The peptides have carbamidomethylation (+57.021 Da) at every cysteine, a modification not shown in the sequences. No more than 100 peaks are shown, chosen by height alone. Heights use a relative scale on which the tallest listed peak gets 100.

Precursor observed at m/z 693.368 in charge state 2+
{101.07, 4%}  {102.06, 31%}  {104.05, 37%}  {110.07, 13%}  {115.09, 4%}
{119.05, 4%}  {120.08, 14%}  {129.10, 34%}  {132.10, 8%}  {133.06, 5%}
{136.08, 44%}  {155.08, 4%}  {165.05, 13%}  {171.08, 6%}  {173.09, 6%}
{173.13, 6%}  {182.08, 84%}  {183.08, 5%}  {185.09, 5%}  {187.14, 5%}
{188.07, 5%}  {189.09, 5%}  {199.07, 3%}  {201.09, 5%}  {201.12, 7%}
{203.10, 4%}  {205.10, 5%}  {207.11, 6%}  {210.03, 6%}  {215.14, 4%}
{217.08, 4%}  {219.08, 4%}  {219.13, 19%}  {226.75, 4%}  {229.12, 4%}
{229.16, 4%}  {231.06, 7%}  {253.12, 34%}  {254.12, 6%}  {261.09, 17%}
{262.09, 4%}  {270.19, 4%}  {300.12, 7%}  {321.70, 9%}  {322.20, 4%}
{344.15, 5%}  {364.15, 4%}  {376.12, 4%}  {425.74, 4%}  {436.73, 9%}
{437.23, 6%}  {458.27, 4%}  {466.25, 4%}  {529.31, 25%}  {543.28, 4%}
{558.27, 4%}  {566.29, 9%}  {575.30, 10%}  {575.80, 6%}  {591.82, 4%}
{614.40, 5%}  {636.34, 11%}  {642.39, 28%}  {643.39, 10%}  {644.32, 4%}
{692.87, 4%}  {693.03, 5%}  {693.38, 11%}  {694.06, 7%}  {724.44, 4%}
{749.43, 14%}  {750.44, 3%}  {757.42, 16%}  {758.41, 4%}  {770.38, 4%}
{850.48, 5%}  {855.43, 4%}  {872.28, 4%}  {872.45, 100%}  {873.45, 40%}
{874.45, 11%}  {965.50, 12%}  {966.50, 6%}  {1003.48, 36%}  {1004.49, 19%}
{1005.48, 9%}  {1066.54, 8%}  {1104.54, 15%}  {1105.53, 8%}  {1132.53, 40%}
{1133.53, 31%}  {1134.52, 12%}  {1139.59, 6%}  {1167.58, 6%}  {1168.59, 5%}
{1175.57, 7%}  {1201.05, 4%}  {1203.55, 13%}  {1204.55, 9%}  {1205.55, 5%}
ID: RPPDAVLTDTTSL - very likely
Mods: none; Formula: C59H100N16O22; Backbone bonds with an ion: 8 of 12; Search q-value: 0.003; Source protein: Peroxisomal multifunctional enzyme type 2 (HSD17B4, P51659); Species: Homo sapiens; Precursor neutral mass: 1384.721 Da; Residues whose order the peaks leave open: R1-D4, A5-V6
Annotation: y1+ 132.10 | y2-H2O+ 201.12 | y2+ 219.13 | b8++ 425.74 | b4+ 466.25 | b11-H2O++ 575.30 | b11-H2O++ isotope 575.80 | b6+ 636.34 | b7+ 749.43 | b8+ 850.48 | b9+ 965.50 | b9+ isotope 966.50 | b10+ 1066.54 | a11+ 1139.59 | b11+ 1167.58 | b11+ isotope 1168.59

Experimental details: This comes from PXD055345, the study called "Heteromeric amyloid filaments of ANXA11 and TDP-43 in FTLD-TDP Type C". The biological source of the sample is Homo sapiens. Sample details: material: prefrontal cortex, sarkosyl-insoluble filament extract; clinical group: FTLD-TDP type C; extract: sarkosyl-insoluble, chymotrypsin digest; fraction: 1. The digest was prepared with chymotrypsin. The fragmentation method was HCD, and the measurements were made on Q Exactive Plus.